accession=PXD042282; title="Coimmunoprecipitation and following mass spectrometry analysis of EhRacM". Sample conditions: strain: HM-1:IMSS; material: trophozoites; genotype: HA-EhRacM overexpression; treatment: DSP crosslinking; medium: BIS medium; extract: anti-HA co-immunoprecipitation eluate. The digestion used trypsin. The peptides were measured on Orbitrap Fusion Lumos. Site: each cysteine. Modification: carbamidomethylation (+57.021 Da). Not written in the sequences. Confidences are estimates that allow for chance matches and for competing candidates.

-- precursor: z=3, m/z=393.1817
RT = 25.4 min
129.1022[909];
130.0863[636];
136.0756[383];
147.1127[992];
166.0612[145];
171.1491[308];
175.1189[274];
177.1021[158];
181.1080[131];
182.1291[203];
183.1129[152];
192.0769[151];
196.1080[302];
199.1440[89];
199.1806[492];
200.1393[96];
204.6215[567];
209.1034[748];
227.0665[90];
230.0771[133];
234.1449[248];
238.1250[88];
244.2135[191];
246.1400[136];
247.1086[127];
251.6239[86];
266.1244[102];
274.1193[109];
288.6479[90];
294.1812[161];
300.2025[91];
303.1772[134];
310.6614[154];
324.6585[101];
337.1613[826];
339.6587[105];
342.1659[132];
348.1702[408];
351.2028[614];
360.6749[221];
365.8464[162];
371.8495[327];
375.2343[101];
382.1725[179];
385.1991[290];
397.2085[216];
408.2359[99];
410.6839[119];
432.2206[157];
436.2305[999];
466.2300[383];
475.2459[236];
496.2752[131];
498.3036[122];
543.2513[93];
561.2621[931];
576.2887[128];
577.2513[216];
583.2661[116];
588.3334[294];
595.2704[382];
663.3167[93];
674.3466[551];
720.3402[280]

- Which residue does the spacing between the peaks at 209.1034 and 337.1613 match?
  Difference 128.0579, in line with glutamine (Q) (residue mass 128.0586).

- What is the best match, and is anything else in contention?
  AHQVM(ox)EDGFK
Confidence: high
Other possibilities: none close

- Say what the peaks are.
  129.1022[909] y1-H2O;
130.0863[636] y1-NH3;
136.0756[383] ?;
147.1127[992] y1;
166.0612[145] ?;
171.1491[308] ?;
175.1189[274] ?;
177.1021[158] ?;
181.1080[131] a2;
182.1291[203] ?;
183.1129[152] ?;
192.0769[151] ?;
196.1080[302] ?;
199.1440[89] ?;
199.1806[492] ?;
200.1393[96] ?;
204.6215[567] ?;
209.1034[748] b2;
227.0665[90] ?;
230.0771[133] ?;
234.1449[248] ?;
238.1250[88] ?;
244.2135[191] ?;
246.1400[136] ?;
247.1086[127] ?;
251.6239[86] ?;
266.1244[102] ?;
274.1193[109] ?;
288.6479[90] ?;
294.1812[161] y2;
300.2025[91] ?;
303.1772[134] ?;
310.6614[154] ?;
324.6585[101] ?;
337.1613[826] b3;
339.6587[105] ?;
342.1659[132] ?;
348.1702[408] ?;
351.2028[614] y3;
360.6749[221] ?;
365.8464[162] ?;
371.8495[327] precursor-CH4SO+++;
375.2343[101] ?;
382.1725[179] ?;
385.1991[290] ?;
397.2085[216] ?;
408.2359[99] a4;
410.6839[119] ?;
432.2206[157] ?;
436.2305[999] b4;
466.2300[383] y4;
475.2459[236] ?;
496.2752[131] ?;
498.3036[122] ?;
543.2513[93] ?;
561.2621[931] ?;
576.2887[128] ?;
577.2513[216] ?;
583.2661[116] b5;
588.3334[294] ?;
595.2704[382] y5;
663.3167[93] ?;
674.3466[551] ?;
720.3402[280] ?